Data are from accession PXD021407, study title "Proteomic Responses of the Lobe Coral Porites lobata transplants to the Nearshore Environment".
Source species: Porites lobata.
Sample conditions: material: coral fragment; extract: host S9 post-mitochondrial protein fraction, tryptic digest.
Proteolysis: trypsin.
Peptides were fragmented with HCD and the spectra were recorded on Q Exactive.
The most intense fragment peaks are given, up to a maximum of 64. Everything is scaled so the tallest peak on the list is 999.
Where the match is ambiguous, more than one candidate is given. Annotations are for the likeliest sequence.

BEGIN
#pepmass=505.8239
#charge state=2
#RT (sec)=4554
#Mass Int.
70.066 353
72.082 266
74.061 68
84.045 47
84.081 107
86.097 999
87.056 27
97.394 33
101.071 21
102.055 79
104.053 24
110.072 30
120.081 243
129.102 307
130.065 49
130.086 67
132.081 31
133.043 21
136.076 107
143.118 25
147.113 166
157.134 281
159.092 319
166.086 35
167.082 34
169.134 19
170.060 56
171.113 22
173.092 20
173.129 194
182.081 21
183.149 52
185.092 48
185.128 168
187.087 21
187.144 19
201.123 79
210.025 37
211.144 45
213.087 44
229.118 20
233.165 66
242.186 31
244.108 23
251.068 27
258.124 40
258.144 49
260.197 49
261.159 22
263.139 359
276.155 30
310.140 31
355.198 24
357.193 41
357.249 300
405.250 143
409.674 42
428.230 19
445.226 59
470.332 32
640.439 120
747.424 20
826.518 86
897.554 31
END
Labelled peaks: y1 +K 147.113, y2 +I 260.197, y3 +P 357.249, y4 +I 470.332, y6 +GL 640.439, y7 +W 826.518, y8 +A 897.554, b2 +IA 185.128, b4 +WG 428.230, y1-H2O 129.102, y1-NH3 130.086, y2-H2O 242.186, y7-NH3++ 405.250, a2 157.134, GL-CO internal 143.118, GL internal 171.113, IP-CO internal 183.149, IP internal 211.144, WG internal 244.108, AW internal 258.124, WGL internal 357.193, imm(P) 70.066, imm(K-NH3) 84.081, imm(L/I) 86.097, imm(W) 159.092
Candidate: IAWGLIPIK, probability 99%
Elemental formula: C51H83N11O10 | Theoretical neutral mass: 1009.6324 Da | Intensity explained: 61% | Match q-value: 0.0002 | From protein: Toll-interacting protein (PLOB_00002798, A0ABN8N581) | Location: 123-131 | Taxon: Porites lobata | Stretches of unproven order: none